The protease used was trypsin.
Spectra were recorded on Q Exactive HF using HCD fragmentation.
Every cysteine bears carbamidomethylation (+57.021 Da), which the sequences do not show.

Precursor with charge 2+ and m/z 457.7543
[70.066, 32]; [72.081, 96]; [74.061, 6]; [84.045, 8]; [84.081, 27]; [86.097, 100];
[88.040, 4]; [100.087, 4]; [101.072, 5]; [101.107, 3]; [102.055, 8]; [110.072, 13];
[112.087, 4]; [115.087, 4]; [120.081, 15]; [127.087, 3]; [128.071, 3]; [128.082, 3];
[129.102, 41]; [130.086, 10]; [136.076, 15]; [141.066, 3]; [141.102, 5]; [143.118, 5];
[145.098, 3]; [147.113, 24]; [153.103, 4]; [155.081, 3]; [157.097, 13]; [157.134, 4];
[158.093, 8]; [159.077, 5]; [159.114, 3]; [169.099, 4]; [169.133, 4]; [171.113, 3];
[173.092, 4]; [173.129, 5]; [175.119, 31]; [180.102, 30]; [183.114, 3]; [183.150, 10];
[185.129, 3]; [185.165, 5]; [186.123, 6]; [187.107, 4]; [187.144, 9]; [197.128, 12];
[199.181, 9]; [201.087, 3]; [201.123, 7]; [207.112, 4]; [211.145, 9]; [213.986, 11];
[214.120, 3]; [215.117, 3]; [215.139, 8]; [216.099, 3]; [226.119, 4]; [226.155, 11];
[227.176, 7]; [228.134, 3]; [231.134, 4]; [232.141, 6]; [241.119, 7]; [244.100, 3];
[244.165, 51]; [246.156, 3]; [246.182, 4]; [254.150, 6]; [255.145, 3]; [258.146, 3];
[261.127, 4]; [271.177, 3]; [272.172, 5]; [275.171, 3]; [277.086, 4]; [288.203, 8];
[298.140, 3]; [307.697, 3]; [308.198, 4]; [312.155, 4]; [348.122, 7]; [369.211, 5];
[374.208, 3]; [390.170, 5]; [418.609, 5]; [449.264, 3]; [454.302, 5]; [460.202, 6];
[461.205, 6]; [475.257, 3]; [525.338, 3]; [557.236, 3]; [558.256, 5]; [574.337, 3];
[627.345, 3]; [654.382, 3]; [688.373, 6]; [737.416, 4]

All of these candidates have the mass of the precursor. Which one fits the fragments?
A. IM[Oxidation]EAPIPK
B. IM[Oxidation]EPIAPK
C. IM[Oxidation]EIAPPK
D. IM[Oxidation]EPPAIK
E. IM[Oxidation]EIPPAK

A
Ion types: b and y; matched: 9 for A, 6 for B, 6 for C, 5 for D and 5 for E.

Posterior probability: 99%
What each peak is: immonium L/I (86.097), y2 (244.165), y1-18 (129.102), immonium P (70.066), immonium K-17 (84.081), y1 (147.113), b2-64 (197.128), y2-18 (226.155), y1-17 (130.086), immonium E-18 (84.045), immonium E (102.055), internal M[Oxidation]EA (348.122), b4 (461.205), y4 (454.302), b3 (390.170), b5 (558.256), internal PIP (308.198), y7-64 (737.416), b2 (261.127), y6 (654.382), y5 (525.338), internal EAP (298.140), immonium K (101.107)